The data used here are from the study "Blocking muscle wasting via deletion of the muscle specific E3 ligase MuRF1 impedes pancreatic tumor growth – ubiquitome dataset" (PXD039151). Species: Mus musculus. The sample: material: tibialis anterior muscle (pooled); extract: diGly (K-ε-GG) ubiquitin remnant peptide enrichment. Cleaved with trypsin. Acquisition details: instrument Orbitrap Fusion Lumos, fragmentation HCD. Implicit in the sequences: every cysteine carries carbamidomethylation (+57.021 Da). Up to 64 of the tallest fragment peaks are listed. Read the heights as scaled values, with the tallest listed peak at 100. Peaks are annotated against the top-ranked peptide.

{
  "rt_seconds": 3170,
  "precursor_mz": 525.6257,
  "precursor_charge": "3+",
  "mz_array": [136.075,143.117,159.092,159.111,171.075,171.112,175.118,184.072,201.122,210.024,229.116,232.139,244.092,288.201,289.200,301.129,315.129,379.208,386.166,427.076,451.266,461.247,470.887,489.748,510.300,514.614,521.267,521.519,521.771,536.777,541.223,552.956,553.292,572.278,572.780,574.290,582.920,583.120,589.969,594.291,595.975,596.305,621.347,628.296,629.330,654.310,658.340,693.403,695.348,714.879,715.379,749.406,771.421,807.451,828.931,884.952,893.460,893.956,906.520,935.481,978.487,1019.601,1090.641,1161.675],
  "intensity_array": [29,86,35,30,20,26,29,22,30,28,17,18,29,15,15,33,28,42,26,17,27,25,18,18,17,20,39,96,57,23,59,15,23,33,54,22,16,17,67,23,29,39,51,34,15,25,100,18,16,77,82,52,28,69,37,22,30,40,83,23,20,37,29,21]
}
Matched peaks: immonium Y 136.075; a2+ 143.117; b2+ 171.112; y1+ 175.118; y2+ 288.201; NEA internal 315.129; NEAA internal 386.166; y3+ 451.266; y7++ 510.300; y4+ 693.403; y5+ 807.451; y6+ 906.520; y7+ 1019.601; y8+ 1090.641; y9+ 1161.675
Likeliest peptide: GLNEAAIVNK[+114.0429]YLR
Confidence in the match: 99%
Lower-ranked matches: nothing close
Formula: C69H115N21O21; Source protein: Myomesin-1 (Myom1, Q62234); Species: Mus musculus; Order not fixed by the main ion series: G1-L2, N3-E4